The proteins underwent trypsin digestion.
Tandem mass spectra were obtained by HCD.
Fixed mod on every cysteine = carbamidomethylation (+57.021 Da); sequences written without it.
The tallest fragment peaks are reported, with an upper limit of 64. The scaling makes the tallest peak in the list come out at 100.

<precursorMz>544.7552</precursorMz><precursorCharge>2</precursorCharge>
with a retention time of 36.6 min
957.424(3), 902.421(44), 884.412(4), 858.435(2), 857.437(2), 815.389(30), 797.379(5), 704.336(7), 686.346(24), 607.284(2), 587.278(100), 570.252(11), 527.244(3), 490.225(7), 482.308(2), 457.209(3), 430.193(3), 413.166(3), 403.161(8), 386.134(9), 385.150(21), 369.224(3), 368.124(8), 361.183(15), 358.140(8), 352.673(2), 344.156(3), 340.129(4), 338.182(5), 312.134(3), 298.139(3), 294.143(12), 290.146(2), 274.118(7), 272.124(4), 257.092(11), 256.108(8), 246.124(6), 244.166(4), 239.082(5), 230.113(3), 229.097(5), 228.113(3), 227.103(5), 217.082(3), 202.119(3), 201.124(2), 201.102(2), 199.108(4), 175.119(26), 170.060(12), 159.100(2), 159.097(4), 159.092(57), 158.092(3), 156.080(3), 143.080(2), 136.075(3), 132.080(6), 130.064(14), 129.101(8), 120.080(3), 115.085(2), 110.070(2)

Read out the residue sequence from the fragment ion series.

With a charge of 2+, the precursor at m/z 544.7552 amounts to 1087.496 Da as a neutral molecule.

Stepping through the y ions from the C-terminus, beginning from water plus a proton (19.018):
y1 175.119: +156.101 = R
y2 290.146: +115.027 = D
y3 361.183: +71.037 = A
y4 490.225: +129.042 = E
y5 587.278: +97.053 = P
y6 686.346: +99.068 = V
y7 815.389: +129.043 = E
y8 902.421: +87.032 = S
From the last y ion up to MH+: 186.08 = W

Starting from a proton (1.007), the b series reads from the N-terminus:
b2 274.118: +273.111 = a gap that could be C(+57.02) + L/I, or S + W
b3 403.161: +129.043 = E

With a calculated mass of 1087.493 Da, WSEVPEADR is the matched peptide.

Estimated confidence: secure, 99%
Ions assigned: 587.278 y5; 159.092 imm W; 902.421 y8; 815.389 y7; 175.119 y1; 686.346 y6; 385.150 b3-H2O; 361.183 y3; 294.143 y5^2; 570.252 y5-NH3; 403.161 b3; 256.108 b2-H2O; 490.225 y4; 274.118 b2; 246.124 a2; 797.379 y7-H2O; 227.103 internal-PE; 884.412 y8-H2O; 199.108 internal-PE-CO; 413.166 internal-PEAD; 217.082 internal-SE; 298.139 internal-PEA; 158.092 y1-NH3; 344.156 y3-NH3; 290.146 y2